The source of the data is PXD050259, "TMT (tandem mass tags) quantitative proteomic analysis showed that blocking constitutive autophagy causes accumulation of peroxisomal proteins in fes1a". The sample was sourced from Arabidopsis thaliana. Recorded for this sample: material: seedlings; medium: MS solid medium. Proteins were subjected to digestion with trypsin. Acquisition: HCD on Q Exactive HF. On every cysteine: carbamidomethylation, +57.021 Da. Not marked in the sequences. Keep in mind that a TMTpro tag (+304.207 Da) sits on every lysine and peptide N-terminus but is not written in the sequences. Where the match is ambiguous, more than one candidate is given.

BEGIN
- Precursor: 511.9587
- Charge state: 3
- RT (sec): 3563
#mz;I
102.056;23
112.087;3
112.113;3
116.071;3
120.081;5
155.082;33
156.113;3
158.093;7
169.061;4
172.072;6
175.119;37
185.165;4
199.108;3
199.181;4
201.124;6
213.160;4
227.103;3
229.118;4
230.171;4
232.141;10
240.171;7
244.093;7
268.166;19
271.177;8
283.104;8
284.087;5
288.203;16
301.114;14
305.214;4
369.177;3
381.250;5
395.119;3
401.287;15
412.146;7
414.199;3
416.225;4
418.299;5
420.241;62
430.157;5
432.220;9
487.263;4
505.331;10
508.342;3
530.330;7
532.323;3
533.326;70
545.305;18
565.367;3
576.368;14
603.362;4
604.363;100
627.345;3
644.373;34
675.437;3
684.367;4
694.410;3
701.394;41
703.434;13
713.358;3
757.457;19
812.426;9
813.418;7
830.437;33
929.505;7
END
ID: DLAVEGNEIIR selected as M+1 (high)
PTMs: only the fixed ones | Elemental formula: C60[13C]7H114N16[15N]2O22 | Bond coverage: 10 of 10 | Precursor neutral mass: 1532.854 Da (M+1 peak)
Assignments: 102.056 = immonium E, 112.087 = immonium R-NH3, 158.093 = y1-NH3, 172.072 = internal GN, 175.119 = y1, 201.124 = internal VE-CO, 229.118 = internal VE, 244.093 = internal NE, 271.177 = y2-NH3, 283.104 = internal EGN-H2O, 288.203 = y2, 301.114 = internal EGN, 305.214 = cleaved tag, 401.287 = y3, 414.199 = internal GNEI, 420.241 = b1, 430.157 = internal EGNE, 505.331 = a2, 530.330 = y4, 533.326 = b2, 576.368 = a3, 604.363 = b3, 627.345 = y5-NH3, 644.373 = y5, 675.437 = a4, 684.367 = y6-NH3, 701.394 = y6, 703.434 = b4, 812.426 = y7-H2O, 830.437 = y7, 929.505 = y8
Probable co-eluting peptide: LFEEPEAPGSR/3 at m/z 512.61, with 416.225 = y4, 487.263 = y5, 565.367 = b2, 694.410 = b3, 713.358 = y7